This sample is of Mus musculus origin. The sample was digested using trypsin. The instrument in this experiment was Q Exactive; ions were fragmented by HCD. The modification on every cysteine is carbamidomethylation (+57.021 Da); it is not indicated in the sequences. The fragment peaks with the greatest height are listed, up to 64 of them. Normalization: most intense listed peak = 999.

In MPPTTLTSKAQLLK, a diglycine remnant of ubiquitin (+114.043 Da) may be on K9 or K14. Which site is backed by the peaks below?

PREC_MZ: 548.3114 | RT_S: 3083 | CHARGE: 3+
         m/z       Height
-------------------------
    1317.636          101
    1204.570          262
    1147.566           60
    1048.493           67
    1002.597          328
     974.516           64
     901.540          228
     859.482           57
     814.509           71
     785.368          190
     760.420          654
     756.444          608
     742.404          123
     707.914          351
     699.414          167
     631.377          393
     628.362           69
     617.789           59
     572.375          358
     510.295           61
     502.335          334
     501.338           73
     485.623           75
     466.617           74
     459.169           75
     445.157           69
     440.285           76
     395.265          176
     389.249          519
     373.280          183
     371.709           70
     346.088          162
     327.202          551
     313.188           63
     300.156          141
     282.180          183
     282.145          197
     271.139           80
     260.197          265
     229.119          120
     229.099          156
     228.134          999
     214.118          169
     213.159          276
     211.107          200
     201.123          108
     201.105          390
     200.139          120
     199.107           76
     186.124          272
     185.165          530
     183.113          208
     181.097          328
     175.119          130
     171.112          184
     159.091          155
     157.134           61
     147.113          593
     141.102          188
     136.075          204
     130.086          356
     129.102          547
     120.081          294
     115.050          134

K9 is the modified position, so the peptide reads MPPTTLTSK(gg)AQLLK. The assignment to K9 agrees with y1 at 147.113, y2 at 260.197 and y5 at 572.375, while the assignment to K14 does not.

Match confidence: 0.99
Marked peaks:
129.102  y1-H2O
130.086  y1-NH3
147.113  y1
201.105  a2
229.099  b2
260.197  y2
282.145  internal-PTT-H2O
300.156  internal-PTT
313.188  internal-AQL
373.280  y3
501.338  y4
510.295  internal-PPTTL
572.375  y5
707.914  y12^2
756.444  y13^2
814.509  y6
901.540  y7
1002.597  y8